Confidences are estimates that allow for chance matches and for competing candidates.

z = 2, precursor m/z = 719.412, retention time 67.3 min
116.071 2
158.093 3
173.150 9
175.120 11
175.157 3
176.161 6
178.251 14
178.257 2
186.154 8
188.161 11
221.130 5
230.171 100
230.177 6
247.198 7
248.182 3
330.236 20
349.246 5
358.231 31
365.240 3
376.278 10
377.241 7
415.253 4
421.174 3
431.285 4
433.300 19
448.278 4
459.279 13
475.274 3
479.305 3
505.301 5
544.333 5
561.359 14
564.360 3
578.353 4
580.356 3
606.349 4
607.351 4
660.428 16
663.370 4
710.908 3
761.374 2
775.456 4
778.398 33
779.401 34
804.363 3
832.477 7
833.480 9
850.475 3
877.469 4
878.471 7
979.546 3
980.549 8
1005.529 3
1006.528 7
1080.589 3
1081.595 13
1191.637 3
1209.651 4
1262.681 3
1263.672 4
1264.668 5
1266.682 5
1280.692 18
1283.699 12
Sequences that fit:
#1 [TMT6plex]-QTFGDVQGK[TMT6plex] - confident, 99%
PTMs: a TMT 6/10/11-plex tag on the N-terminus and a TMT 6/10/11-plex tag on K9 | Elemental formula: C58[13C]8H106N14[15N]2O19 | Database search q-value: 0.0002 | Protein match: Glutamyl-tRNA reductase (hemA, B8G2M3) | Observed mass: 1436.809 Da
Fragment annotation:
tag ion 230.171
b(5) 778.398
b(1) 358.231
a(1) 330.236
y(2) 433.300
y(4) 660.428
y(3) 561.359
b(2) 459.279
y(1) 376.278
y(6) 832.477
y(3)-NH3 544.333
b(6) 877.469
a(2) 431.285
b(3) 606.349
a(3) 578.353
y(5) 775.456
b(4) 663.370
y(8) 1080.589
internal TFGD 421.174
y(7) 979.546
b(7) 1005.529
b(5)-NH3 761.374

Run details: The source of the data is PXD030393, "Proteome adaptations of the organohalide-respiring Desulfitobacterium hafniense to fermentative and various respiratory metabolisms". The sample derives from Desulfitobacterium hafniense DCB-2. Recorded for this sample: strain: DCB-2; material: cells; extract: OFF-Gel peptide fraction; fraction: 07. The proteins were cleaved with trypsin. Peptides were fragmented with HCD and the spectra were recorded on Orbitrap Fusion Lumos.